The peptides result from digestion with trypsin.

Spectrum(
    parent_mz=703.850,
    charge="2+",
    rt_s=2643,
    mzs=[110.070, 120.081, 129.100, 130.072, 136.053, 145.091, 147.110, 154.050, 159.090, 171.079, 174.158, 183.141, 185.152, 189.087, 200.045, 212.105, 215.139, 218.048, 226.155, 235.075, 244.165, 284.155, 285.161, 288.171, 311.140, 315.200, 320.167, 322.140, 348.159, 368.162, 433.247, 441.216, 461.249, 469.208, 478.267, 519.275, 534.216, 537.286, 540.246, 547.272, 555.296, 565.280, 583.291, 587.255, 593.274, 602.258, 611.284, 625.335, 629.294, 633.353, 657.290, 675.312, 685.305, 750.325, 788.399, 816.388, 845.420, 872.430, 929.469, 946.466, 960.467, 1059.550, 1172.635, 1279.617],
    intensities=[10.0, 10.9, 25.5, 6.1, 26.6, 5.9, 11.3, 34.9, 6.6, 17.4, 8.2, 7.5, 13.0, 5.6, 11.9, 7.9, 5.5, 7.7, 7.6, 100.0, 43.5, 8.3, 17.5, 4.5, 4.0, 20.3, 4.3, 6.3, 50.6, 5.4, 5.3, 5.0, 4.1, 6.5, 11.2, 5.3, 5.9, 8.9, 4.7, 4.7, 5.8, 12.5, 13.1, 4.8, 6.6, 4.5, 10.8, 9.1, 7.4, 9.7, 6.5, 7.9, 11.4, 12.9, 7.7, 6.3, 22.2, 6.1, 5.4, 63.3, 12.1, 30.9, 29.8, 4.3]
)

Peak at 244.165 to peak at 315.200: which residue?
The distance between the peaks is 71.035, which fits the residue mass of alanine (A), 71.037.

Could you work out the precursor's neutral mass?
1405.685 Da, i.e. (m/z − 1.00728) × 2.

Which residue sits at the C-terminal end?
Lysine [K].

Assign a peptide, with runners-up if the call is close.
SM(ox)LITGYFYAPK (90%)

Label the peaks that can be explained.
120.081 = Imm-F, 147.110 = y1, 215.139 = internal IT, 226.155 = y2-H2O, 235.075 = b2, 244.165 = y2, 311.140 = internal YF, 315.200 = y3, 320.167 = a3, 322.140 = internal TGY, 348.159 = b3, 368.162 = internal GYF, 469.208 = internal TGYF, 478.267 = y4, 625.335 = y5, 788.399 = y6, 845.420 = y7, 946.466 = y8, 1059.550 = y9, 1172.635 = y10

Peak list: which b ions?
b2 and b3.